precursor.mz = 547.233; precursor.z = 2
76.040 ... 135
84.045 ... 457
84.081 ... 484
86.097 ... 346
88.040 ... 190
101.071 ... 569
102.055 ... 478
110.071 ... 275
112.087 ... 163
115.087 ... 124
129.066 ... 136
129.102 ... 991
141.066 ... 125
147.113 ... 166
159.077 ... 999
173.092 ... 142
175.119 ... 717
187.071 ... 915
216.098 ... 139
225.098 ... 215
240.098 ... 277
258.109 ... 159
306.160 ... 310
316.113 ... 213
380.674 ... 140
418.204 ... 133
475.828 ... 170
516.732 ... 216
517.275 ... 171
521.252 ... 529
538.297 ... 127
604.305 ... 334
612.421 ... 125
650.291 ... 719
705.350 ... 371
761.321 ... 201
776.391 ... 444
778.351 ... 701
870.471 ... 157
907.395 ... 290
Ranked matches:
1. DAEQESQMR (99%)
PTMs: none; Elemental formula: C41H68N14O19S; Calculated monoisotopic mass: 1092.4506 Da; Share of listed intensity explained: 60%; Backbone bonds with an ion: 6 of 8
Peak labels:
84.045,imm(E-H2O)
88.040,a1+
101.071,imm(Q)
102.055,imm(E)
112.087,imm(R-NH3)
159.077,a2+
175.119,y1+
187.071,b2+
216.098,int. SQ
240.098,int. EQ-H2O
258.109,int. EQ
306.160,y2+
316.113,b3+
380.674,y6-H2O++
521.252,y4+
650.291,y5+
761.321,y6-NH3+
778.351,y6+
907.395,y7+

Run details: The study covers Homo sapiens and Mus musculus. Digestion protease: trypsin. Run on Q Exactive.